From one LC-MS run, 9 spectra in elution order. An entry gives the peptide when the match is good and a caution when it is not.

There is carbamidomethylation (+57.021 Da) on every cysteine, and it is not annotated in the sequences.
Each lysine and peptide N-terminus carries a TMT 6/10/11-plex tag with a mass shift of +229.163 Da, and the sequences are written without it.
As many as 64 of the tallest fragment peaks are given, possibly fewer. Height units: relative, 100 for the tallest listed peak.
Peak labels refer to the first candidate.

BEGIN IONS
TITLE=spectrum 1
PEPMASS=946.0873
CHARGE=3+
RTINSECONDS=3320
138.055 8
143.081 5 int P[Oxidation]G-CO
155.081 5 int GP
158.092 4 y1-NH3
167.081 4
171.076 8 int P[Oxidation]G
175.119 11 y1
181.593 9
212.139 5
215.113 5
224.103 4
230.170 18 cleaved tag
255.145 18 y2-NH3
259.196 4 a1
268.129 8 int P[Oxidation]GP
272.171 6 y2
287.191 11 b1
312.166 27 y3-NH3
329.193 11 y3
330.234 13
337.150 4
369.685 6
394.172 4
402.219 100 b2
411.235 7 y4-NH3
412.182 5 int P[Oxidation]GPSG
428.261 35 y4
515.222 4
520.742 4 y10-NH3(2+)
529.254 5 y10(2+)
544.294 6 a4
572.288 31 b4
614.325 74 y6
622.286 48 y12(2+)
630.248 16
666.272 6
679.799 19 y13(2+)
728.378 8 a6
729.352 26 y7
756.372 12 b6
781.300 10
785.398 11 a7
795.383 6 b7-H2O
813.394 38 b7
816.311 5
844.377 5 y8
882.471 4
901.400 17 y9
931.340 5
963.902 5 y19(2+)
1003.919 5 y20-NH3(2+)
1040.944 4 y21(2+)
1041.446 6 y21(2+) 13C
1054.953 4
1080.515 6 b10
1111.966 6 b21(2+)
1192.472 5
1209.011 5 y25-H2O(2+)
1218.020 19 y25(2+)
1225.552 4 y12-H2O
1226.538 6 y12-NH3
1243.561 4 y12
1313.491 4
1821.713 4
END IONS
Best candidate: GDP[Oxidation]GPSGPP[Oxidation]GP[Oxidation]P[Oxidation]GDDGERGDDGEVGPR (70%) or other (30%)
Precursor neutral mass: 2835.240 Da

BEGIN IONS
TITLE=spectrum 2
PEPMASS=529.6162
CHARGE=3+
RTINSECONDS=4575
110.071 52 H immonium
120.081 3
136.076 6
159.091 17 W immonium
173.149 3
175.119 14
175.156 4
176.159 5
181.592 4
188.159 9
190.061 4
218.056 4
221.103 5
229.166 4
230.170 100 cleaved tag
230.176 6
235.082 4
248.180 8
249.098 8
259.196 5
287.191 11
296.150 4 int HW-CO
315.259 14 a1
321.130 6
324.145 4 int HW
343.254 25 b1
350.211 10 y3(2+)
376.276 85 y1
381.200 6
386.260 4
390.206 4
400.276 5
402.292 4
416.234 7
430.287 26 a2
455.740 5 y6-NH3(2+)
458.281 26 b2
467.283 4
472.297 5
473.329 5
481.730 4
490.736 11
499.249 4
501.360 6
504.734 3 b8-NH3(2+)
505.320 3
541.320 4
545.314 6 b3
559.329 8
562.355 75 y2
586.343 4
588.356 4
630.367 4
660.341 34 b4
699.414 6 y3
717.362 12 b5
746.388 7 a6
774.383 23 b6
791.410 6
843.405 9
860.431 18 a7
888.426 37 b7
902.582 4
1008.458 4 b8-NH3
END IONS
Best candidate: IDSN[Deamidated]GGNHWK (99%)
Calculated monoisotopic mass: 1585.8255 Da; Precursor neutral mass: 1585.827 Da

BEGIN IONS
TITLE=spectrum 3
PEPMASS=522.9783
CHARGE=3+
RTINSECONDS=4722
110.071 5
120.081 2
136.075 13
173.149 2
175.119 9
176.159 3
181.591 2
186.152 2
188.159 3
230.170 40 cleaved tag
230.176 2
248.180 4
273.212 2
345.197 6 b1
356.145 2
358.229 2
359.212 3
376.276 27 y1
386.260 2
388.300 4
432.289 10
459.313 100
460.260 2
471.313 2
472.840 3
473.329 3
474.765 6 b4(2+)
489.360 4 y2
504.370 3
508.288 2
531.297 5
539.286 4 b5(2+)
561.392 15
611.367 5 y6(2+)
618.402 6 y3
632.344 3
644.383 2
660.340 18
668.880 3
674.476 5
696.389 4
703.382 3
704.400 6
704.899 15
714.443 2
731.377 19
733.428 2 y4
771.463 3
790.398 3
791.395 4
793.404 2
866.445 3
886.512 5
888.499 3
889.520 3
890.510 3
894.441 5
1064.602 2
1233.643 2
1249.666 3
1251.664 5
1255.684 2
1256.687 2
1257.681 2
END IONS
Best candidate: DMKDEIK at M+1 (85%) or other (15%)
Calculated monoisotopic mass: 1564.9103 Da; Organism: Sus scrofa; Precursor neutral mass: 1565.913 Da (M+1 peak)

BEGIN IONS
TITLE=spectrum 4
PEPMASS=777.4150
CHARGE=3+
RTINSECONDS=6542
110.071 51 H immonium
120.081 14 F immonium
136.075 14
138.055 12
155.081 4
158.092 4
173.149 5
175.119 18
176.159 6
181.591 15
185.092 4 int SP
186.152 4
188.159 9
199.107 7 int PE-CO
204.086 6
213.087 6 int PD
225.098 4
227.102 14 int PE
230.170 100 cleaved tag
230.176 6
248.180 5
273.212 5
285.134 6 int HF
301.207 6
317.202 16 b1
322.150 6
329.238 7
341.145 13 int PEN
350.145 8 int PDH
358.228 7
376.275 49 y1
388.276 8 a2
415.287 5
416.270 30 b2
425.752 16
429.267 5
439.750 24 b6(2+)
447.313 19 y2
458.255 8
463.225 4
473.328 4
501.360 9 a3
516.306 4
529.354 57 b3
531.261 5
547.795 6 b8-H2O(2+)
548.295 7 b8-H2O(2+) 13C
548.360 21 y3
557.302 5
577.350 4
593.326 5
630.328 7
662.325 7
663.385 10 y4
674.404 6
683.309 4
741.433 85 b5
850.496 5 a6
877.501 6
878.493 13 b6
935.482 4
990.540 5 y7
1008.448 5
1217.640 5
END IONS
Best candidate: SVLPDHFSPENVNDTAK at M+2 (99%)
Calculated monoisotopic mass: 2327.2163 Da; Precursor neutral mass: 2329.223 Da (M+2 peak)

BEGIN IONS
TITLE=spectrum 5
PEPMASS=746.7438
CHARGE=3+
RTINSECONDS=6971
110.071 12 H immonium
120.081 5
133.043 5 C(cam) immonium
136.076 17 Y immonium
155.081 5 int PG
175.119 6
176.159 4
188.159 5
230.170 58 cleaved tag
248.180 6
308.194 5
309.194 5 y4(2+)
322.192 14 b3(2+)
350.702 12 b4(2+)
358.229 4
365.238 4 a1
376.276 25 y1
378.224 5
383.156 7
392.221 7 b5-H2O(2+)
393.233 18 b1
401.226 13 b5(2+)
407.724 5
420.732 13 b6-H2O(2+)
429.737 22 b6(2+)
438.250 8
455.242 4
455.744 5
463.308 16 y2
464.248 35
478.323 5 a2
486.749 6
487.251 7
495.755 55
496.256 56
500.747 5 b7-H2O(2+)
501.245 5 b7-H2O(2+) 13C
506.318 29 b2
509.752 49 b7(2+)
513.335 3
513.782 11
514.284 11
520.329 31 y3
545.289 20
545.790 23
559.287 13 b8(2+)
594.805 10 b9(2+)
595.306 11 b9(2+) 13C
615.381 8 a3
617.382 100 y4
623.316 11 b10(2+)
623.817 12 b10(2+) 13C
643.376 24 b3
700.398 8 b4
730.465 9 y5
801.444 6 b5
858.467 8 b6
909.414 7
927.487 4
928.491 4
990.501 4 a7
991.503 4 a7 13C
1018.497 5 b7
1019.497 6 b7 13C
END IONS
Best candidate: YLHGTGCVAGVYLPGSK at M+1 (99%)
Calculated monoisotopic mass: 2236.2080 Da; Precursor neutral mass: 2237.210 Da (M+1 peak)

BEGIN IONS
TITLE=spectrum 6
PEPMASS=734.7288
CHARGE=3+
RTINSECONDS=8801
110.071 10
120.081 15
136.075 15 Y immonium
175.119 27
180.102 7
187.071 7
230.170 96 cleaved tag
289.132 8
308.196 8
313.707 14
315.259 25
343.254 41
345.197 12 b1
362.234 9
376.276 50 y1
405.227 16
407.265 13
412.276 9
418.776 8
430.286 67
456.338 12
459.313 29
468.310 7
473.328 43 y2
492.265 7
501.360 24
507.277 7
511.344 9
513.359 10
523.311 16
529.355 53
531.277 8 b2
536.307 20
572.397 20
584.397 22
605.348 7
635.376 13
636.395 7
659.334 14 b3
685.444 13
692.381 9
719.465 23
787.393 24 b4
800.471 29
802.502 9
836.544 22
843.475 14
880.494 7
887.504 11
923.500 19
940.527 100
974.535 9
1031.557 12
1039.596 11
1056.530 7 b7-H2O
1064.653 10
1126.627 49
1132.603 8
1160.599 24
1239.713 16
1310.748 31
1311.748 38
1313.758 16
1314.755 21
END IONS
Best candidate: DWQQISSLYTYNPK at M+1 (65%) or other (35%)
Precursor neutral mass: 2201.165 Da (M+1 peak)

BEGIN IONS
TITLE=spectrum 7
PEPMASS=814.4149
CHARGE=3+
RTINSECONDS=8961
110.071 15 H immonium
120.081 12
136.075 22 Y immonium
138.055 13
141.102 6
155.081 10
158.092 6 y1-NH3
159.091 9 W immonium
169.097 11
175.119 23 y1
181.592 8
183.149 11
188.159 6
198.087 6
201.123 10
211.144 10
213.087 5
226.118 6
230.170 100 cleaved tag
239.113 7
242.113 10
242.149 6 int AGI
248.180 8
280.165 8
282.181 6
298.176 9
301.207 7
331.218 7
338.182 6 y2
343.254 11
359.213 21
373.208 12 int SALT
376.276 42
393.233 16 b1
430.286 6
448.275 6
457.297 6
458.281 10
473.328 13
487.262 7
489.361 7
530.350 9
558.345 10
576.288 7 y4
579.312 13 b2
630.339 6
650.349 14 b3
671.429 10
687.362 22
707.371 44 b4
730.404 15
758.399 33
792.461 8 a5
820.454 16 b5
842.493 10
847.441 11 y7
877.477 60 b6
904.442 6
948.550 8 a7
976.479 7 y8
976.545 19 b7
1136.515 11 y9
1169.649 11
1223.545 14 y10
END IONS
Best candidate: YWAGIGVLQSCESALTHYR at M+1 (99%)
Calculated monoisotopic mass: 2439.2208 Da; Precursor neutral mass: 2440.223 Da (M+1 peak)

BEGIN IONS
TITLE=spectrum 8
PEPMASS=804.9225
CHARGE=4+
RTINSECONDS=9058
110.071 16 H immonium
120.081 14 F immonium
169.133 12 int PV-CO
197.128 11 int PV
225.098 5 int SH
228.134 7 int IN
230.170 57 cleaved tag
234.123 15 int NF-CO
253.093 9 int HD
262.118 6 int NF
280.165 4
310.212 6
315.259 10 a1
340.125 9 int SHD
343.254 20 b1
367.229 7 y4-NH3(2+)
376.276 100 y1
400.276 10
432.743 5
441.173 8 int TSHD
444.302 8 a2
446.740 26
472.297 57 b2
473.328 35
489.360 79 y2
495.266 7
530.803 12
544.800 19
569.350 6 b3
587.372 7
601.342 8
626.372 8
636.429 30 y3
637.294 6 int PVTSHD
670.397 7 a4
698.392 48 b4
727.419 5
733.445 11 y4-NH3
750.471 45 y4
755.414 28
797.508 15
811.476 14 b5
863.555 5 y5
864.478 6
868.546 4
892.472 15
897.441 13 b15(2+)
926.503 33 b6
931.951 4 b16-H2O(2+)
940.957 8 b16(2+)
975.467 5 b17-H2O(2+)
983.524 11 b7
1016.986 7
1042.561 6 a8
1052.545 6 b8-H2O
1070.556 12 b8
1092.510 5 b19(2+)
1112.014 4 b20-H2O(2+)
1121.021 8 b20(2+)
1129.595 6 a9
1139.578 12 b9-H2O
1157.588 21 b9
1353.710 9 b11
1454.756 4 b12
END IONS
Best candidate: IEPELDGSSPVTSHDSSTN[Deamidated]GLINFIK (90%)
Calculated monoisotopic mass: 3215.6603 Da; Precursor neutral mass: 3215.661 Da

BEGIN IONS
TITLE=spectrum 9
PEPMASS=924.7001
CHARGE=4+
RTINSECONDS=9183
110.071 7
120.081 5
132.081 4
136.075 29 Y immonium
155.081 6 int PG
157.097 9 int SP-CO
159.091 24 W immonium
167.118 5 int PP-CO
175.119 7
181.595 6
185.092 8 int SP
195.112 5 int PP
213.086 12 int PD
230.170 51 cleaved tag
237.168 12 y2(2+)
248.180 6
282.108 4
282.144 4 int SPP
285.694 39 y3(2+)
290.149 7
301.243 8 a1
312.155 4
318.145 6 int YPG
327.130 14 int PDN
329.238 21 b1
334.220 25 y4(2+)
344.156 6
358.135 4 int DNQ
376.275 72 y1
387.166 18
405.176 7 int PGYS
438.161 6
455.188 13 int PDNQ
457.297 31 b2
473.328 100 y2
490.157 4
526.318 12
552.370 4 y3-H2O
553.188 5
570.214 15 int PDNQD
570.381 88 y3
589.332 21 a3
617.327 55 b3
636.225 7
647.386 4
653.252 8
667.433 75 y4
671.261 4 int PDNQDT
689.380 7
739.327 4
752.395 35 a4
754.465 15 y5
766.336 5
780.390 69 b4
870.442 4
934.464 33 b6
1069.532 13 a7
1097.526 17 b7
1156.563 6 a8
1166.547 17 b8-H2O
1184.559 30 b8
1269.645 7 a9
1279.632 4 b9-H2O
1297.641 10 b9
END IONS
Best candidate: VQCYPGYSLPDNQDTLLCTEN[Deamidated]GWSPPPK (70%) or VQCYPGYSLPDN[Deamidated]QDTLLCTENGWSPPPK (15%) or other (15%)
Precursor neutral mass: 3694.771 Da

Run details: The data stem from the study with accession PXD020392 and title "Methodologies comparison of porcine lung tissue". The biological material was derived from Sus scrofa domesticus. Lung proteins extracted by boiling in SDS/NP-40 lysis buffer, BCA and in-gel quantitation, TMT 11-plex labelling, peptide fractionation, Orbitrap LC-MS with MS2, SPS-MS3 or RTS-MS3 acquisition. Proteins were proteolysed with trypsin. Precursors were fragmented using HCD; instrument: Orbitrap Fusion Lumos.